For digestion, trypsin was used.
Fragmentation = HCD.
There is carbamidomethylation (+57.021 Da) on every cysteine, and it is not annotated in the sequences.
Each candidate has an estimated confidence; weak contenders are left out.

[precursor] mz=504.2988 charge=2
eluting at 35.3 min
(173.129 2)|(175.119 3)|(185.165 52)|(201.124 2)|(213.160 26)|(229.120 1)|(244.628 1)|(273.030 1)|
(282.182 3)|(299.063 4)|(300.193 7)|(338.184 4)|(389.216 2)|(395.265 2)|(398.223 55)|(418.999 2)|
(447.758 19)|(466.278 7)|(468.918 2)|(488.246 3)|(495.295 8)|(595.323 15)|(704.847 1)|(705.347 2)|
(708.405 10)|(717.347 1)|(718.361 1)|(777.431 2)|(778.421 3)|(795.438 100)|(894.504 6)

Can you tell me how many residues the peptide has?
It has 8 residues.

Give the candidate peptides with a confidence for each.
1. LVSLEKYR [99%]

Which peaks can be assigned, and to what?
[(795.438, "y6"), (398.223, "y6++"), (185.165, "a2"), (213.160, "b2"), (447.758, "y7++"), (595.323, "y4"), (708.405, "y5"), (495.295, "precursor-H2O++"), (300.193, "b3"), (466.278, "y3"), (894.504, "y7"), (338.184, "y2"), (175.119, "y1"), (282.182, "b3-H2O"), (173.129, "int(SL-CO)"), (389.216, "y6-H2O++"), (777.431, "y6-H2O"), (201.124, "int(SL)"), (395.265, "b4-H2O")]